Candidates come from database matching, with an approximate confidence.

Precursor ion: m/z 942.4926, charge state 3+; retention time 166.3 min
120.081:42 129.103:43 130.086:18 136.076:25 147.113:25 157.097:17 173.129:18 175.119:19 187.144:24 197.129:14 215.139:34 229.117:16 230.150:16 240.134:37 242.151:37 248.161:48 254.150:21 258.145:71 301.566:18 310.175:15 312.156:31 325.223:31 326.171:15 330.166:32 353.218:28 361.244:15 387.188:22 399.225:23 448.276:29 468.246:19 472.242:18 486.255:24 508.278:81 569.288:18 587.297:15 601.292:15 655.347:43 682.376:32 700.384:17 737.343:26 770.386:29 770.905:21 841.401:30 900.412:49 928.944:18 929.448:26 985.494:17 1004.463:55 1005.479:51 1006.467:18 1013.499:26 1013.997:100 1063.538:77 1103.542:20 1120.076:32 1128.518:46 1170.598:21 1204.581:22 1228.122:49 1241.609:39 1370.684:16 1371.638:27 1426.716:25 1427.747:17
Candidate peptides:
- VGTLDTLVGLSDDLGKLDIYC[Carbamidomethyl]ESITK 0.90
Modified residues: carbamidomethylation on C21 | Elemental formula: C123H205N29O44S | Matched intensity: 66% | Backbone bonds with an ion: 19 of 25 | Source protein: V-type proton ATPase subunit C (DPMN_015319, A0A9D4S624) | Residues whose order the peaks leave open: V1-G2, S11-L14, G15-K16, C21-E22
Peak identities:
147.113 → y1
248.161 → y2
361.244 → y3
448.276 → y4
737.343 → y6
900.412 → y7
1013.499 → y8
1128.518 → y9
1241.609 → y10
1426.716 → y12
928.944 → y16^2
985.494 → y17^2
1013.997 → y18^2
1063.538 → y19^2
1120.076 → y20^2
1170.598 → y21^2
1228.122 → y22^2
157.097 → b2
258.145 → b3
486.255 → b5
587.297 → b6
700.384 → b7
130.086 → y1-17
1005.479 → y18-17^2
240.134 → b3-18
353.218 → b4-18
468.246 → b5-18
569.288 → b6-18
682.376 → b7-18
129.103 → a2
230.150 → a3
187.144 → internal TL-28
197.129 → internal TL-18
215.139 → internal TL
229.117 → internal LD
312.156 → internal TLD-18
330.166 → internal TLD
387.188 → internal GTLD
136.076 → imm(Y)
929.448 → y16^2 M+1

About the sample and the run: Organism(s): Dreissena rostriformis bugensis. Experimental condition: material: digestive gland. Digested with trypsin. Data acquired on Q Exactive HF-X.